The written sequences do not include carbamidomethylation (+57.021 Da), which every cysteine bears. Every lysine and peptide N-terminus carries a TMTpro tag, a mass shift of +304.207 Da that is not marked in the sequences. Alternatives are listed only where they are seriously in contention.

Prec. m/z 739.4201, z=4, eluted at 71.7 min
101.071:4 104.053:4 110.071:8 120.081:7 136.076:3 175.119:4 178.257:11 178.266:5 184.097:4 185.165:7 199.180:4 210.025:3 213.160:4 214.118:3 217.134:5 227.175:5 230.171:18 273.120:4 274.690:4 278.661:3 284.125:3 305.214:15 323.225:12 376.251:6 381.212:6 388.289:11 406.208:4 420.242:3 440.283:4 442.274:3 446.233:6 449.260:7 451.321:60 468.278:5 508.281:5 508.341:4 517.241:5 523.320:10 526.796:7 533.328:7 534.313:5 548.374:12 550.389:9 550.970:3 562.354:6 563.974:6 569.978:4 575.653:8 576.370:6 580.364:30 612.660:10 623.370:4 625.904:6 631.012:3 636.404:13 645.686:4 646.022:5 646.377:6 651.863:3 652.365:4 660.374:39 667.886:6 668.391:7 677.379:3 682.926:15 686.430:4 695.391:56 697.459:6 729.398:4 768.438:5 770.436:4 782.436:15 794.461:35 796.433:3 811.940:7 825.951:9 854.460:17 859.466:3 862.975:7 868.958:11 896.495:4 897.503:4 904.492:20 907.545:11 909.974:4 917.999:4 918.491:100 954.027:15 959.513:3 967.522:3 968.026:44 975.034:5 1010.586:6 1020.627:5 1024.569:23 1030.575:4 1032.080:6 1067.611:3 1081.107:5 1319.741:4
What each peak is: 451.32 [y1+ +K]; 580.36 [y2+ +E]; 695.39 [y3+ +D]; 794.46 [y4+ +V]; 907.55 [y5+ +L]; 1020.63 [y6+ +L]; 526.80 [b6++]; 1319.74 [b9+ +PGL]; 660.37 [b9++]; 782.44 [b11++ +PF]; 825.95 [b12++ +S]; 854.46 [b13++ +G]; 918.49 [b14++ +Q]; 968.03 [b15++ +V]; 1024.57 [b16++ +L]; 1081.11 [b17++ +L]; 562.35 [y2-H2O+]; 677.38 [y3-H2O+]; 651.86 [b9-NH3++]; 909.97 [b14-NH3++]; 959.51 [b15-NH3++]; 185.17 [VL-CO internal]; 199.18 [LL-CO internal]; 213.16 [VL internal]; 227.18 [LL internal]; 273.12 [SGQ internal]; 517.24 [PFSGQ internal]; 101.07 [immonium Q]; 120.08 [immonium F]; 136.08 [immonium Y]; 305.21 [tag ion]; 652.37 [b9-NH3++ 13C]
Hits:
1. VNTNYRPGLPFSGQVLLVDEK	0.99
Mods: only the fixed ones
Elemental formula: C122[13C]14H218N30[15N]4O38
Theoretical neutral mass: 2953.6522 Da
Error: -0.3 ppm
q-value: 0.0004
Protein's organism: Mus musculus
Measured neutral mass: 2953.651 Da

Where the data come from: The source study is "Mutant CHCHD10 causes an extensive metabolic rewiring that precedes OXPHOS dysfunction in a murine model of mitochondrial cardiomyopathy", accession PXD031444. Species sampled: Mus musculus. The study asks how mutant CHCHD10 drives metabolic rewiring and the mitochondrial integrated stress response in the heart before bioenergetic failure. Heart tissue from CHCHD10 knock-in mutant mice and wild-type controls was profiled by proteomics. Enzyme: trypsin. Spectra were recorded on Orbitrap Fusion Lumos using HCD fragmentation.